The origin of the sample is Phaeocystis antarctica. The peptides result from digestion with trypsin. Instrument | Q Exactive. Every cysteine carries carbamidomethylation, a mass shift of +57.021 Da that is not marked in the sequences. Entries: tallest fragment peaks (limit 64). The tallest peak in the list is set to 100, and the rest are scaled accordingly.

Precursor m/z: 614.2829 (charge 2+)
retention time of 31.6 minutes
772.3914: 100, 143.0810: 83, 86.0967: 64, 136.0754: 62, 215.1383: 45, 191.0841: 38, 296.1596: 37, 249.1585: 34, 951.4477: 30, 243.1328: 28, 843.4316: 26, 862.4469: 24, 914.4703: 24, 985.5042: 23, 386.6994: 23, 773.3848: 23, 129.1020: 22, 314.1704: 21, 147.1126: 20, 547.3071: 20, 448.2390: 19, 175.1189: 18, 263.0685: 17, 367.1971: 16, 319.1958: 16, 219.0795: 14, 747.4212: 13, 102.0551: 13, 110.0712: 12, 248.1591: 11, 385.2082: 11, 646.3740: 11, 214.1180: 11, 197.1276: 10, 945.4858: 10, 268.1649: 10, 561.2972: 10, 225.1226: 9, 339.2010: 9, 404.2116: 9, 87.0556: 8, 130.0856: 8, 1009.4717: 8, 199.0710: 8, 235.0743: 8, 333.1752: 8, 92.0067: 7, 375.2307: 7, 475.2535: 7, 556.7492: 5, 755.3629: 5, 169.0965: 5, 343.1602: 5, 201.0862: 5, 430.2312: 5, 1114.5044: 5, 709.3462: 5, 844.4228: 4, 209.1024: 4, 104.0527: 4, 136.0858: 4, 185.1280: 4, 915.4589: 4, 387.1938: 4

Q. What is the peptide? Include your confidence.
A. SMM(+15.99)DTVVEATK, probability 0.98

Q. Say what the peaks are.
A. Imm-E 102.06; Imm-M 104.05; y1-H2O+ 129.10; y1-NH3+ 130.09; y1+ 147.11; a2+ 191.08; b2+ 219.08; y2+ 248.16; y3+ 319.20; y4-H2O+ 430.23; y4+ 448.24; y5+ 547.31; y6+ 646.37; y7+ 747.42; y8+ 862.45; y9-CH4SO+ 945.49

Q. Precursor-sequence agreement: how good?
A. Error in ppm: -0.8 (calculated m/z 614.2834).